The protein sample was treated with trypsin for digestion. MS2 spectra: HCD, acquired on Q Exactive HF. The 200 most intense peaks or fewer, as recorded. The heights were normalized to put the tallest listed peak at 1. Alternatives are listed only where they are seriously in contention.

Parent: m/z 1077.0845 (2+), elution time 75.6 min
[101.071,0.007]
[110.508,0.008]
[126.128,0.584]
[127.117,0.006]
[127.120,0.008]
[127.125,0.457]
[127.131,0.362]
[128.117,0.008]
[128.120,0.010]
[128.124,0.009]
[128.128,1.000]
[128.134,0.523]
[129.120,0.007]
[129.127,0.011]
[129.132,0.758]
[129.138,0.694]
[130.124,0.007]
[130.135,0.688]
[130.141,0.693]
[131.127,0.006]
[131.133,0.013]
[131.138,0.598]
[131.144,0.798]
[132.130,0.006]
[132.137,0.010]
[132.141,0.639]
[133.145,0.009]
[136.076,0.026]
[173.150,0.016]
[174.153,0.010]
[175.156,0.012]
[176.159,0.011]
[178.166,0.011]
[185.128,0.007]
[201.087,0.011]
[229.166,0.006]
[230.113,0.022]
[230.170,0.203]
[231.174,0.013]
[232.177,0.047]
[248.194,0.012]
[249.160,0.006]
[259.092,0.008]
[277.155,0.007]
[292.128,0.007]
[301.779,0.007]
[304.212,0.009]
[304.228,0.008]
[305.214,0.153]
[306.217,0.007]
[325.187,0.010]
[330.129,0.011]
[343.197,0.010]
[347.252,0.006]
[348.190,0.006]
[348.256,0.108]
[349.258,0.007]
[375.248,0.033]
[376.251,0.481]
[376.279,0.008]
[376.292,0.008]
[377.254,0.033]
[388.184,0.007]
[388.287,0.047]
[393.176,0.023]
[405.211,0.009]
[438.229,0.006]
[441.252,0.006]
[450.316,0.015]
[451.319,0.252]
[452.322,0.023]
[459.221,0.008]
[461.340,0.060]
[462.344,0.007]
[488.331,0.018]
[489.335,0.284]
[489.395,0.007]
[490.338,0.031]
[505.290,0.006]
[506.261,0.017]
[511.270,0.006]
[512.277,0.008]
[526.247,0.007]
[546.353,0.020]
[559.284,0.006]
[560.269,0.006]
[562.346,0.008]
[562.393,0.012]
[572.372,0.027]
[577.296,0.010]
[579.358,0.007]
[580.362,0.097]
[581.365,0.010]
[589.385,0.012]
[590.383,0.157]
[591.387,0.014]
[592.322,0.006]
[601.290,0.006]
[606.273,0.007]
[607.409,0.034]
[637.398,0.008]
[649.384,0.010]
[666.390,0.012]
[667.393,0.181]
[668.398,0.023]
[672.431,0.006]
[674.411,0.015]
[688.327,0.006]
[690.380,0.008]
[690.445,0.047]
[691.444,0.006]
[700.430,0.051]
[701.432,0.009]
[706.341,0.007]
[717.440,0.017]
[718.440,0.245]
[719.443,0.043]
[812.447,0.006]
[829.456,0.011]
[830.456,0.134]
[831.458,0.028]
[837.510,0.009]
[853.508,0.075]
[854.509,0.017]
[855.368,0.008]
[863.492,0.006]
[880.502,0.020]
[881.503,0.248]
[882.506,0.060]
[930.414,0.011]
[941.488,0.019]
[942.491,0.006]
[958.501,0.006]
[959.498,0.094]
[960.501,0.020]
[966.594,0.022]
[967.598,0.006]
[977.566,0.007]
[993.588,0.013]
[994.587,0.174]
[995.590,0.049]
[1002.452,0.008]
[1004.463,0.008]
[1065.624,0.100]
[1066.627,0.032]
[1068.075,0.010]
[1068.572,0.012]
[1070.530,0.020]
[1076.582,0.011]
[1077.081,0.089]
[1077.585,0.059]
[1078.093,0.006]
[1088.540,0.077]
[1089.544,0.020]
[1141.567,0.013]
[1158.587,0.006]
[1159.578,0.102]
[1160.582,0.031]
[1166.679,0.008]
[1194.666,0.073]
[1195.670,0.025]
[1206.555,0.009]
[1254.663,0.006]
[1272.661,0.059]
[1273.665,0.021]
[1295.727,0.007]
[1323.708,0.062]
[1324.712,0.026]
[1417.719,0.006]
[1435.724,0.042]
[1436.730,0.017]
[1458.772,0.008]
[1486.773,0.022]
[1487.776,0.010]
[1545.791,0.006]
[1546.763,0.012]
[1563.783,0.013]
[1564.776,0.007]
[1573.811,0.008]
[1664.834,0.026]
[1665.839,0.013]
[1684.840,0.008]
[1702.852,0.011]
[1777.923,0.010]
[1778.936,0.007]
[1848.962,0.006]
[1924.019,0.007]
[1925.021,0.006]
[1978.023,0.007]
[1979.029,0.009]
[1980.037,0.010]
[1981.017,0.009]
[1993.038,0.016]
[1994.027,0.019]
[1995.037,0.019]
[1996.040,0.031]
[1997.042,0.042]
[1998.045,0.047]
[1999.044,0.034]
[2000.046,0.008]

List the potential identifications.
[+304.2071]-AITQYLAEEYSEK[+304.2071]
Est. probability: 99%

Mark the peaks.
451.319 y1, 580.362 y2, 667.393 y3, 830.456 y4, 959.498 y5, 1088.540 y6, 1159.578 y7, 1272.661 y8, 1435.724 y9, 1563.783 y10, 1664.834 y11, 1777.923 y12, 376.251 b1, 489.335 b2, 590.383 b3, 718.440 b4, 881.503 b5, 994.587 b6, 1065.624 b7, 1194.666 b8, 1323.708 b9, 1486.773 b10, 1573.811 b11, 1702.852 b12, 562.346 y2-H2O, 649.384 y3-H2O, 812.447 y4-H2O, 941.488 y5-H2O, 1070.530 y6-H2O, 1141.567 y7-H2O, 1417.719 y9-H2O, 1546.763 y10-NH3, 572.372 b3-H2O, 700.430 b4-H2O, 863.492 b5-H2O, 977.566 b6-NH3, 1684.840 b12-H2O, 348.256 a1, 461.340 a2, 562.393 a3, 690.445 a4, 853.508 a5, 966.594 a6, 1166.679 a8, 1458.772 a10, 1068.075 p-H2O²⁺, 1077.081 p²⁺, 185.128 int(LA), 201.087 int(AE), 230.113 int(TQ), 249.160 int(YL-CO), 259.092 int(EE), 277.155 int(YL), 292.128 int(QY), 325.187 int(ITQ-H2O), 330.129 int(AEE), 343.197 int(ITQ), 348.190 int(YLA), 393.176 int(TQY), 405.211 int(QYL), 506.261 int(ITQY), 101.071 Q immonium, 136.076 Y immonium, 305.214 tag ion, 126.128 tag reporter, 127.120 tag reporter, 127.125 tag reporter, 127.131 tag reporter, 128.124 tag reporter, 128.128 tag reporter, 128.134 tag reporter, 129.127 tag reporter, 129.132 tag reporter, 129.138 tag reporter, 130.135 tag reporter, 130.141 tag reporter, 131.133 tag reporter, 131.138 tag reporter, 131.144 tag reporter, 132.137 tag reporter, 132.141 tag reporter, 133.145 tag reporter, 306.217 tag ion iso1, 349.258 a1 iso1, 377.254 b1 iso1, 452.322 y1 iso1, 462.344 a2 iso1, 490.338 b2 iso1, 581.365 y2 iso1, 591.387 b3 iso1, 668.398 y3 iso1, 691.444 a4 iso1, 701.432 b4-H2O iso1, 719.443 b4 iso1, 831.458 y4 iso1, 854.509 a5 iso1, 882.506 b5 iso1, 942.491 y5-H2O iso1, 960.501 y5 iso1, 967.598 a6 iso1, 995.590 b6 iso1, 1066.627 b7 iso1, 1068.572 p-H2O²⁺ iso1, 1077.585 p²⁺ iso1, 1078.093 p²⁺ iso2, 1089.544 y6 iso1, 1160.582 y7 iso1, 1195.670 b8 iso1, 1273.665 y8 iso1, 1324.712 b9 iso1, 1436.730 y9 iso1, 1487.776 b10 iso1, 1564.776 y10 iso1, 1665.839 y11 iso1, 1778.936 y12 iso1

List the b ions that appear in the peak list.
b1, b2, b3, b4, b5, b6, b7, b8, b9, b10, b11 and b12.

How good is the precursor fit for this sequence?
Taking 1077.0847 as the calculated m/z, the error equals -0.2 ppm.